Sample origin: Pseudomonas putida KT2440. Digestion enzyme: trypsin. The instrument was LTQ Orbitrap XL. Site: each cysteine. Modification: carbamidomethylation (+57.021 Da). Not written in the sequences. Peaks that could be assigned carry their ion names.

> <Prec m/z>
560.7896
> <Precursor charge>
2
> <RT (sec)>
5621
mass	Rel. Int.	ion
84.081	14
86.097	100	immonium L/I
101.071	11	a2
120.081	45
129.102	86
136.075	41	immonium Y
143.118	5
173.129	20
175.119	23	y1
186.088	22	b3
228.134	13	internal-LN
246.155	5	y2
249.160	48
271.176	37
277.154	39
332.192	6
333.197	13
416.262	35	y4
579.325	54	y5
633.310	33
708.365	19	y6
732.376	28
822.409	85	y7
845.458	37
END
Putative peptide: AGGLNEYGIAR - 99%
Monoisotopic mass: 1119.5673 Da
Share of listed intensity explained: 50%
Bond coverage: 7 of 10
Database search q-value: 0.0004
Protein: dihydrouracil dehydrogenase (NAD(+)) (pydX, Q88FQ1)
Position in protein: 175-185
Precursor neutral mass: 1119.565 Da
Stretches of unproven order: A1-G3, G8-I9